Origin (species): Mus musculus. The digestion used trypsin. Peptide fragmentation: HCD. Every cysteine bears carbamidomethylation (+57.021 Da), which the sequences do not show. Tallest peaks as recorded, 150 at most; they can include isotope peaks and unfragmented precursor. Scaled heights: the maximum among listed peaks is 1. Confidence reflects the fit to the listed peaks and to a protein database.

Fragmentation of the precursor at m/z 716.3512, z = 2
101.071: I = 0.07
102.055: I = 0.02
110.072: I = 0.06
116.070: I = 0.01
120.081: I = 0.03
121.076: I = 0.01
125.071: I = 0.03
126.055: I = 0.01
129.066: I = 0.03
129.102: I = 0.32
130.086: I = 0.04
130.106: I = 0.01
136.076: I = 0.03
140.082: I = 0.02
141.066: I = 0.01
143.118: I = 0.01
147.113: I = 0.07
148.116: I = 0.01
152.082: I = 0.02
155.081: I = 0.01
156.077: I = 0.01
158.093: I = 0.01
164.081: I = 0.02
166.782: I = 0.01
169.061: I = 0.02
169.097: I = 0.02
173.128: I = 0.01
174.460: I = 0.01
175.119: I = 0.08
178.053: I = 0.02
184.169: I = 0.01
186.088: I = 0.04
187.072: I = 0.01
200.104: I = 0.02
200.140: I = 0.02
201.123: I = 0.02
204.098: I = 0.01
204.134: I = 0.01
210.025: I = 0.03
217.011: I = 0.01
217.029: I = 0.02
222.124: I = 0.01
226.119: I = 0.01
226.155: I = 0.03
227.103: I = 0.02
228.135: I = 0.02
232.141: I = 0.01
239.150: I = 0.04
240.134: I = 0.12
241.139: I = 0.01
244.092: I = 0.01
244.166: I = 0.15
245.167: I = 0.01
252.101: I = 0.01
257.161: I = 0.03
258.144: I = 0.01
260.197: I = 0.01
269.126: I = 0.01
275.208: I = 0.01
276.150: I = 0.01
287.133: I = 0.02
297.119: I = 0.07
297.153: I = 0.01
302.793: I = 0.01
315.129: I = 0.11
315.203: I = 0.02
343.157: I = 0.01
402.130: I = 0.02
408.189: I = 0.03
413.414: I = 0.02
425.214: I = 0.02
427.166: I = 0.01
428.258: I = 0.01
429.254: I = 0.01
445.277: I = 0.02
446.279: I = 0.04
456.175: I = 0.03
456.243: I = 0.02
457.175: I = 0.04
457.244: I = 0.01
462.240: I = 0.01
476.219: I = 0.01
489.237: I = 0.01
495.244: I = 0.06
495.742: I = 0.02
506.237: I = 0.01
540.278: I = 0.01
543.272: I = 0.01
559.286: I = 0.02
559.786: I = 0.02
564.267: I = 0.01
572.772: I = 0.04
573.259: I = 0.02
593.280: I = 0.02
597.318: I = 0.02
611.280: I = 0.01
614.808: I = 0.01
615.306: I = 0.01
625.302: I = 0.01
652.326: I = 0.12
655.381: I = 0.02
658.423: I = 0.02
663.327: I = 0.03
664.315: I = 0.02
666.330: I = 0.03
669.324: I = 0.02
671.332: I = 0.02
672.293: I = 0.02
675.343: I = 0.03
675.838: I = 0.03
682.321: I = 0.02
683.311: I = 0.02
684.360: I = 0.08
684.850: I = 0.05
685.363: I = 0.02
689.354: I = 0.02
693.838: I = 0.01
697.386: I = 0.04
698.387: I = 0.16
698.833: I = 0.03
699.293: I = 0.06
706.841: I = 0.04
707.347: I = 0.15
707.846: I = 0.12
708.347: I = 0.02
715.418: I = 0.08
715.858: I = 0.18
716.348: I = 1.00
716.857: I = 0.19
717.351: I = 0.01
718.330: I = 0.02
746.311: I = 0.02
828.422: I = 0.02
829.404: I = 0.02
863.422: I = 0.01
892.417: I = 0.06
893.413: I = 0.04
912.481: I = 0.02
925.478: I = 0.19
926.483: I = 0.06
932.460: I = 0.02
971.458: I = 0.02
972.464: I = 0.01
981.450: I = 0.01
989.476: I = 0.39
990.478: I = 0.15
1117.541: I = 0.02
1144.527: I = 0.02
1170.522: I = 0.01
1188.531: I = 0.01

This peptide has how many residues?
A total of 13 residues.

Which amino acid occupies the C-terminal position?
K (lysine).

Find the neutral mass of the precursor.
Neutral mass: 1430.688 Da; formula: (m/z − 1.00728) × 2.

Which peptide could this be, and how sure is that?
EGQKPPEGFM(ox)APK
Match confidence: very high, 99%

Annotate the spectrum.
101.071 is Q immonium, 102.055 is a1, 120.081 is F immonium, 129.102 is y1-H2O, 130.086 is y1-NH3, 130.106 is y1-H2O iso1, 147.113 is y1, 148.116 is y1 iso1, 169.061 is b2-H2O, 187.072 is b2, 226.155 is y2-H2O, 244.166 is y2, 245.167 is y2 iso1, 287.133 is a3, 297.119 is b3-H2O, 315.129 is b3, 315.203 is y3, 425.214 is b4-H2O, 462.240 is y4, 495.244 is y9^2+, 495.742 is y9^2+ iso1, 540.278 is b5, 559.286 is y10^2+, 559.786 is y10^2+ iso1, 614.808 is y11-NH3^2+, 615.306 is y11-NH3^2+ iso1, 666.330 is y6, 707.347 is prec-H2O^2+, 707.846 is prec-H2O^2+ iso1, 708.347 is prec-H2O^2+ iso2, 716.348 is prec^2+, 828.422 is y8-CH4SO, 892.417 is y8, 893.413 is y8 iso1, 925.478 is y9-CH4SO, 926.483 is y9-CH4SO iso1, 971.458 is y9-H2O, 972.464 is y9-H2O iso1, 989.476 is y9, 990.478 is y9 iso1, 1170.522 is b11-H2O, 1188.531 is b11

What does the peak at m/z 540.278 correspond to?
The peak at m/z 540.278 belongs to b5, i.e. the first 5 residues (EGQKP), charge 1+.

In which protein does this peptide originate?
Bifunctional 3'-phosphoadenosine 5'-phosphosulfate synthase 1 (Papss1, Q60967), residues 597 to 609.

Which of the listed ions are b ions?
b2, b3, b5 and b11.

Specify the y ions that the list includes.
y1, y2, y3, y4, y6, y8, y9 and y10.